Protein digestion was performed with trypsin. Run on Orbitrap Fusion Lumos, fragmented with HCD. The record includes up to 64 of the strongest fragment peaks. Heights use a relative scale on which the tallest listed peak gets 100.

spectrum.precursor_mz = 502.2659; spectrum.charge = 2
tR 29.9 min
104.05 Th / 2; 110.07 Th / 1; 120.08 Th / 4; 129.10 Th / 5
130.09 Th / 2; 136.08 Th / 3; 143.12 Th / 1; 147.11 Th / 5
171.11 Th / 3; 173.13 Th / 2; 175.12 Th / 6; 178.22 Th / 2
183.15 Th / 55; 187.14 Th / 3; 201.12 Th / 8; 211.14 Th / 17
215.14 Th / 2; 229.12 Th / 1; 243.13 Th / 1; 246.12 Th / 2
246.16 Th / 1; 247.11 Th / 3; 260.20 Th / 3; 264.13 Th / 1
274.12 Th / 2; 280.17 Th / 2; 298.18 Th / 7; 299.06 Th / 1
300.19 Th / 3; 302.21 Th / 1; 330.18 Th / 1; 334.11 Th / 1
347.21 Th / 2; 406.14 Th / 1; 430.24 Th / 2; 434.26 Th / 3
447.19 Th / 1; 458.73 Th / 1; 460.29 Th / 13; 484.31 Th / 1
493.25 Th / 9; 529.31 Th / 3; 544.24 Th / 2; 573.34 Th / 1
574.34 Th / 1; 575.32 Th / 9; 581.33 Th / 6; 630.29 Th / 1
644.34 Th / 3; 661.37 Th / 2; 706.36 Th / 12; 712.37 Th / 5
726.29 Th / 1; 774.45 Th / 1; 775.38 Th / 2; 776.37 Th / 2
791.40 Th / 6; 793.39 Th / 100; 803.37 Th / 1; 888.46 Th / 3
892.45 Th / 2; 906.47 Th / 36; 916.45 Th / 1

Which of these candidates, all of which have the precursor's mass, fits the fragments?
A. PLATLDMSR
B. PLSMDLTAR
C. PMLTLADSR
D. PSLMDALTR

B

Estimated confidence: secure, 99%
Labelled peaks: 175.12 -> y1 | 246.16 -> y2 | 347.21 -> y3 | 460.29 -> y4 | 575.32 -> y5 | 706.36 -> y6 | 793.39 -> y7 | 906.47 -> y8 | 211.14 -> b2 | 298.18 -> b3 | 544.24 -> b5 | 330.18 -> y3-NH3 | 775.38 -> y7-H2O | 888.46 -> y8-H2O | 280.17 -> b3-H2O | 183.15 -> a2 | 173.13 -> int LS-CO | 187.14 -> int LT-CO | 201.12 -> int LS | 215.14 -> int LT | 229.12 -> int DL | 334.11 -> int SMD | 447.19 -> int LSMD | 104.05 -> immonium M